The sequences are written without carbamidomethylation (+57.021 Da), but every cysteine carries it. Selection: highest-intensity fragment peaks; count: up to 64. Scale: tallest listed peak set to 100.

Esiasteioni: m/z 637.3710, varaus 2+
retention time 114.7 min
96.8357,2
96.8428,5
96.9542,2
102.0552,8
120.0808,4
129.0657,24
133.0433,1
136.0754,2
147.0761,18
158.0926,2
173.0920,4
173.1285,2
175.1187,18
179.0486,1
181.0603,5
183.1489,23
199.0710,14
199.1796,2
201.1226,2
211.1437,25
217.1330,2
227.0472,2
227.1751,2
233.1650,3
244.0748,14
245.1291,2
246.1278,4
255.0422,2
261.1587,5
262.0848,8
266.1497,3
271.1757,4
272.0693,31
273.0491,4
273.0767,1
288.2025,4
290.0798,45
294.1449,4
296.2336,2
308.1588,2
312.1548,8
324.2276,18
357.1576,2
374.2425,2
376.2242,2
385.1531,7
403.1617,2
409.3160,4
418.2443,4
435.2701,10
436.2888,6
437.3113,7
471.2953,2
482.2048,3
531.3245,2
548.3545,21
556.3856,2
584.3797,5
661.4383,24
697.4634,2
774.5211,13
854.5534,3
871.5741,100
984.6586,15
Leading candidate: ECLPLIIFLR (confident)
PTMs: only the fixed ones | Calculated monoisotopic mass: 1272.7264 Da | Error: +0.8 ppm | Matched intensity: 75% | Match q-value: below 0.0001 | Residues the ladder does not order: E1-C2
Ions assigned: y7 at 871.5741 | b2 at 290.0798 | b2-18 at 272.0693 | internal LP at 211.1437 | y5 at 661.4383 | internal LP-28 at 183.1489 | y4 at 548.3545 | y1 at 175.1187 | internal LPL at 324.2276 | y8 at 984.6586 | y6 at 774.5211 | y3 at 435.2701 | a1 at 102.0552 | a2 at 262.0848 | b3-18 at 385.1531 | internal LPLI at 437.3113 | y7(2+) at 436.2888 | internal IF at 261.1587 | internal PLIIF at 584.3797 | immonium F at 120.0808 | y2-17 at 271.1757 | y2 at 288.2025 | y3-17 at 418.2443 | y7-17 at 854.5534 | internal IF-28 at 233.1650 | b4-18 at 482.2048 | internal IIF at 374.2425 | internal LI at 227.1751 | y1-17 at 158.0926 | b3 at 403.1617 | internal PLIIFL at 697.4634 | y4-17 at 531.3245 | internal LI-28 at 199.1796 | immonium C(cam) at 133.0433

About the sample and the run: Sample from Homo sapiens. Experimental condition: strain: VM-CUB-1; material: cultured cells; genotype: HDAC5 overexpression (lentiviral); health: urothelial carcinoma; medium: DMEM GlutaMAX with 10% fetal calf serum. Enzyme used for proteolysis: trypsin. Precursors were fragmented using HCD; instrument: Q Exactive.